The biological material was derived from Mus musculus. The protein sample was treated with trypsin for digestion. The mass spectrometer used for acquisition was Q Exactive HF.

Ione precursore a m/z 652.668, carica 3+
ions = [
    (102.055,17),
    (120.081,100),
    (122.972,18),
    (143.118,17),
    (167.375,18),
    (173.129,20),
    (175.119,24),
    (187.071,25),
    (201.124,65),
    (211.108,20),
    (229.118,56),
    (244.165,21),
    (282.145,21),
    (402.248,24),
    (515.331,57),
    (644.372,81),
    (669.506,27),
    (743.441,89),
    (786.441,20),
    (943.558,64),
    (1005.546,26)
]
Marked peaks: y1 +R (175.119) | y3 +VQ (402.248) | y4 +L (515.331) | y5 +Q(+0.98) (644.372) | y6 +V (743.441) | y8 +SI (943.558) | b2 +EV (229.118) | b2-H2O (211.108) | a1 (102.055) | a2 (201.124) | imm. F (120.081)
Top candidate: EVFFM(+15.99)NTQSIVQ(+0.98)LVQR (highly likely)
Modified residues: oxidation on M5 and deamidation on Q12; Formula: C87H138N22O27S; Calculated mass: 1954.9822 Da; Share of listed intensity explained: 74%; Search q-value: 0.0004; Order taken from the database: E1-V2, F3-Q8, S9-I10, V14-Q15